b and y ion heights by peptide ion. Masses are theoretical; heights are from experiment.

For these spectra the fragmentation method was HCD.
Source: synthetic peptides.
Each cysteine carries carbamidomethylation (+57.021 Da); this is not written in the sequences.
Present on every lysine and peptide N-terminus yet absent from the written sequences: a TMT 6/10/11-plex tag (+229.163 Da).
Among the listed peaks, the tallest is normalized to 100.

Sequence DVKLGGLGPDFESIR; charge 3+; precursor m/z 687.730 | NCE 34
175.119   34.0 <y1> / 288.203   4.0 <y2> / 345.197   21.0 <b1>
375.235   25.0 <y3> / 401.265   15.0 <b3^2+> / 432.217   3.0 <y7^2+>
444.266   4.0 <b2> / 457.807   18.0 <b4^2+> / 460.727   2.0 <y8^2+>
486.318   12.0 <b5^2+> / 504.278   2.0 <y4> / 514.829   25.0 <b6^2+>
571.371   36.0 <b7^2+> / 599.882   33.0 <b8^2+> / 648.408   2.0 <b9^2+>
651.346   59.0 <y5> / 705.922   100.0 <b10^2+> / 766.373   2.0 <y6>
779.456   10.0 <b11^2+> / 809.462   6.0 <y13^2+> / 843.977   19.0 <b12^2+>
858.996   14.0 <y14^2+> / 863.426   7.0 <y7> / 887.493   10.0 <b13^2+>
920.447   12.0 <y8> / 944.035   6.0 <b14^2+> / 1033.531   2.0 <y9>
1090.553   3.0 <y10> / 1147.574   6.0 <y11> / 1260.658   3.0 <y12>

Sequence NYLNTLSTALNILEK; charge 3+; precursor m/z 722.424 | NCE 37
376.276   84.0 <y1> / 505.318   61.0 <y2> / 507.276   15.0 <b2>
618.402   100.0 <y3> / 620.361   13.0 <b3> / 731.486   18.0 <y4>
734.403   31.0 <b4> / 835.451   61.0 <b5> / 845.529   25.0 <y5>
948.535   24.0 <b6> / 958.613   14.0 <y6> / 1035.567   13.0 <b7>

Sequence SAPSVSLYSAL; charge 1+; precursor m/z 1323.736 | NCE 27
317.202   23.0 <b1> / 388.239   100.0 <b2> / 485.292   7.0 <b3>
572.324   26.0 <b4> / 671.393   77.0 <b5> / 758.425   57.0 <b6>
871.509   65.0 <b7> / 936.504   18.0 <y9> / 1034.572   45.0 <b8>
1121.604   19.0 <b9> / 1192.641   15.0 <b10>

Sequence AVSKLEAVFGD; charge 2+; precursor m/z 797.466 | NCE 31
301.207   7.0 <b1> / 338.135   5.0 <y3> / 400.276   6.0 <b2>
479.328   6.0 <b5^2+> / 487.308   2.0 <b3> / 543.850   35.0 <b6^2+>
579.368   55.0 <b7^2+> / 628.903   100.0 <b8^2+> / 702.437   55.0 <b9^2+>
730.948   23.0 <b10^2+> / 844.566   2.0 <b4> / 957.650   1.0 <b5>
1086.692   2.0 <b6> / 1157.729   2.0 <b7> / 1194.657   4.0 <y9>
1256.798   3.0 <b8> / 1293.725   3.0 <y10>

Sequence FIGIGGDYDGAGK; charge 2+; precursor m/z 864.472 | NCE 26
376.276   10.0 <y1> / 377.239   38.0 <b1> / 433.297   14.0 <y2>
490.323   41.0 <b2> / 504.334   3.0 <y3> / 547.344   20.0 <b3>
561.356   100.0 <y4> / 660.428   38.0 <b4> / 676.383   13.0 <y5>
717.450   13.0 <b5> / 774.471   3.0 <b6> / 839.446   45.0 <y6>
889.498   42.0 <b7> / 954.473   4.0 <y7> / 1011.494   11.0 <y8>
1052.561   4.0 <b8> / 1068.516   40.0 <y9> / 1167.588   63.0 <b9>
1181.600   7.0 <y10> / 1224.610   2.0 <b10> / 1238.621   34.0 <y11>
1295.647   5.0 <b11> / 1351.706   19.0 <y12>

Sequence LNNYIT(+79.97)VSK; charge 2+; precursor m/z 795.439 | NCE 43
343.254   85.0 <b1> / 376.276   81.0 <y1> / 457.297   74.0 <b2>
463.308   78.0 <y2> / 562.376   34.0 <y3> / 571.340   100.0 <b3>
734.403   64.0 <b4> / 847.488   23.0 <b5>